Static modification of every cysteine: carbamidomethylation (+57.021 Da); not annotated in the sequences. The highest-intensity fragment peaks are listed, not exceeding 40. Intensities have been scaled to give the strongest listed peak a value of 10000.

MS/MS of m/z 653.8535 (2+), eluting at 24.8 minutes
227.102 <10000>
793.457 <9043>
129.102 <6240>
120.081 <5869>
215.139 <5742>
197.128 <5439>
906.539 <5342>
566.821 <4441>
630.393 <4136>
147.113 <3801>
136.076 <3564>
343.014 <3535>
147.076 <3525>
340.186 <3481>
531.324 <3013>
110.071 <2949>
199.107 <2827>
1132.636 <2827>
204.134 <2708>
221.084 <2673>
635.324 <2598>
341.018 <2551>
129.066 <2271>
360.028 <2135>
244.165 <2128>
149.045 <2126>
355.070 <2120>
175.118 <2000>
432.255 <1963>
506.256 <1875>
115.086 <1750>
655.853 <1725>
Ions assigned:
mz,ion
175.118,y1 +R
432.255,y4 +SAV
531.324,y5 +V
630.393,y6 +V
793.457,y7 +Y
906.539,y8 +I
1132.636,y10 +PE
566.821,y10^2+
147.076,a2
340.186,PEI internal
136.076,imm(Y)
Hits:
#1 SSPEIYVVSAVR, 0.99
Modifications: none; Precursor mass error: -0.3 ppm; Backbone bonds with an ion: 7 of 11; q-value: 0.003; Neutral mass: 1305.692 Da; Residues whose order the peaks leave open: P3-E4, S9-V11

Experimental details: Conditions of this sample: material: biological traces on historical clothing; extract: SDS-PAGE single band, trypsin digest. Proteins were subjected to digestion with trypsin. Acquisition instrument: Orbitrap Astral.